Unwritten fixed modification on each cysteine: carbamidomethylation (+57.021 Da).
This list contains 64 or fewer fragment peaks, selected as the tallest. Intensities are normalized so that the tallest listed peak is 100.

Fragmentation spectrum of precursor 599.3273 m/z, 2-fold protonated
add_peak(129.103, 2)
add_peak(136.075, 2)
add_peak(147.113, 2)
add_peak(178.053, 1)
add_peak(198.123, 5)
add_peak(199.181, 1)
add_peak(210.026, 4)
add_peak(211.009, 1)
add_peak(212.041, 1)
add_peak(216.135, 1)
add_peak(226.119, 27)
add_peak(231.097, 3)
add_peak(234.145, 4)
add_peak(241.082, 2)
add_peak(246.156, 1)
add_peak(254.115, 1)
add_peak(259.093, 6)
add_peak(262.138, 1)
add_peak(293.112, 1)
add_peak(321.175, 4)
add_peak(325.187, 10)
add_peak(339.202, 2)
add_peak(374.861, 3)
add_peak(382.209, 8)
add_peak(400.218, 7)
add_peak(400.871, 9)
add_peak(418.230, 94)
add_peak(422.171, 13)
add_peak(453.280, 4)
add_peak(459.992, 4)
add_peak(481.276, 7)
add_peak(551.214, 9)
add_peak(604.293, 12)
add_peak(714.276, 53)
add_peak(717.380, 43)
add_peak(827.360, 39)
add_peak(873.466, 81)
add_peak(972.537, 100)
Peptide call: PQVGVIADPSSK (confidence 0.99)
Mods: none; Chemical formula: C52H88N14O18; Calculated mass: 1196.6401 Da; Precursor error: -0.0 ppm; Cleavages seen: 9 of 11; Measured neutral mass: 1196.640 Da
Fragment annotation:
| m/z | ion |
|---|---|
| 129.103 | y1-18 |
| 147.113 | y1 |
| 198.123 | a2 |
| 216.135 | y2-18 |
| 226.119 | b2 |
| 234.145 | y2 |
| 321.175 | y3 |
| 325.187 | b3 |
| 382.209 | b4 |
| 400.218 | y4-18 |
| 418.230 | y4 |
| 453.280 | a5 |
| 481.276 | b5 |
| 604.293 | y6 |
| 717.380 | y7 |
| 873.466 | y9 |
| 972.537 | y10 |

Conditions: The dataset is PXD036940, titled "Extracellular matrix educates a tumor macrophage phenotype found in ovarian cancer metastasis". Sample: Homo sapiens. The study asks whether the tumor extracellular matrix directly educates tumor-associated macrophage phenotypes in ovarian cancer omental metastasis. Patient metastatic tissues were decellularized, and their ECM composition was profiled by ECM-focused proteomics; these profiles were grouped into ECM composition groups and related to disease score and immune cell counts. Monocytes were then cultured on the decellularized tissues. Experimental condition: clinical group: ovarian cancer metastasis; extract: ECM enrichment, urea solubilization, trypsin digest. The digest was prepared with trypsin. The mass spectrometer was Q Exactive.